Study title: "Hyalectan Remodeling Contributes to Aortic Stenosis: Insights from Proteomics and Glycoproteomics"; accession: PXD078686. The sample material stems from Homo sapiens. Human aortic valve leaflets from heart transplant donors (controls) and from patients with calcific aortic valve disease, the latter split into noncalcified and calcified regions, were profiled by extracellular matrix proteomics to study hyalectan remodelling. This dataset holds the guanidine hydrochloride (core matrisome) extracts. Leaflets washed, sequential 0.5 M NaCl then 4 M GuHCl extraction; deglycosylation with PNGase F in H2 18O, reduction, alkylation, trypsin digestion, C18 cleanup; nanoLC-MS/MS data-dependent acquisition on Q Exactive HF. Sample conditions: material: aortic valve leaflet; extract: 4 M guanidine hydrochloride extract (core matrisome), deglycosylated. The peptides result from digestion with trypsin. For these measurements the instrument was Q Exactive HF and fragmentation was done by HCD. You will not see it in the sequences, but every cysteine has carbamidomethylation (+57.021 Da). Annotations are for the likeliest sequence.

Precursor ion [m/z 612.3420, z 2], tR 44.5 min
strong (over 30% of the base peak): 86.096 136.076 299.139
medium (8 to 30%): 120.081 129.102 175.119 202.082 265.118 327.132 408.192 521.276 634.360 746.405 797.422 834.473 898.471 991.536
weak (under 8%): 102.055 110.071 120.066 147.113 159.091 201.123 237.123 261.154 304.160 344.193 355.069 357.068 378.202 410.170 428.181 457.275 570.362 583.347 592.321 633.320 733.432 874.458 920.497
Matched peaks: 120.066 = y1, 920.497 = b11, 991.536 = b12, 102.055 = y1-H2O, 86.096 = immonium L/I, 110.071 = immonium H
ID: ASAGLLGAHAAAIT (confidence 40%); or KGYKLLTDER via the M+1 peak (confidence 15%)
Precursor neutral mass: 1222.669 Da